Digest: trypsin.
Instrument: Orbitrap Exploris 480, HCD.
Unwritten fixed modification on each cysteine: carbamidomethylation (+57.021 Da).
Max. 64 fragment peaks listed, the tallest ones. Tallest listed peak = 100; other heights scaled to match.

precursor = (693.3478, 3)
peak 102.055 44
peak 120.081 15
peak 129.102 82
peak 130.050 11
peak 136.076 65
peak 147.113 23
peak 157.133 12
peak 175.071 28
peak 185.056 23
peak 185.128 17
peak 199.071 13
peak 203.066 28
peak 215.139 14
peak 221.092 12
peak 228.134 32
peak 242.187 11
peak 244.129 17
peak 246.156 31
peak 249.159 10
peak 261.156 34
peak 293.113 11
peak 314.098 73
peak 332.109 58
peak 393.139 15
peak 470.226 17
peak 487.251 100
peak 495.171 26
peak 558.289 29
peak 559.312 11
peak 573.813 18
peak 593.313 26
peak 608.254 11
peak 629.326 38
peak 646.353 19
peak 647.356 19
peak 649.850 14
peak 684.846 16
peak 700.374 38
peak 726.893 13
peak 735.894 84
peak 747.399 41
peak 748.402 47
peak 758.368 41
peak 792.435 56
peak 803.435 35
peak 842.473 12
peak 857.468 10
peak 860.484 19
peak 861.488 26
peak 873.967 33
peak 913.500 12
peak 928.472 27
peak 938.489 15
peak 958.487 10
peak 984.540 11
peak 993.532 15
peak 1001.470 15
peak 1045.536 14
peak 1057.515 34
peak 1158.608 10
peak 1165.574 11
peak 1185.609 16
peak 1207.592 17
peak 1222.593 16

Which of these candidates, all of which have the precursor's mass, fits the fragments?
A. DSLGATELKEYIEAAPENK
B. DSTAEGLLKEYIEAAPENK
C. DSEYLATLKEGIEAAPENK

C - DSEYLATLKEGIEAAPENK. Ion types: b and y; matched: 10 for A, 10 for B and 22 for C.

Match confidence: very high, 99%
Annotation:
102.055 → imm(E)
129.102 → y1-H2O
136.076 → imm(Y)
147.113 → y1
157.133 → LA-CO internal
175.071 → a2
185.056 → b2-H2O
185.128 → LA internal
203.066 → b2
215.139 → TL internal
242.187 → LK internal
244.129 → y4²⁺
261.156 → y2
293.113 → EY internal
314.098 → b3-H2O
332.109 → b3
470.226 → y4-NH3
487.251 → y4
495.171 → b4
558.289 → y5
593.313 → y11²⁺
608.254 → b5
629.326 → y6
649.850 → y12²⁺
700.374 → y13²⁺
726.893 → y14-H2O²⁺
735.894 → y14²⁺
758.368 → y7
792.435 → y15²⁺
873.967 → y16²⁺
928.472 → y9
938.489 → y17²⁺
1057.515 → y10
1185.609 → y11
1207.592 → b11
Probably co-isolated: YGGDMLTSVVDAR/2 at m/z 692.33, with b2 221.092, y2 246.156, b4 393.139, y6 646.353, y7 747.399, y8 860.484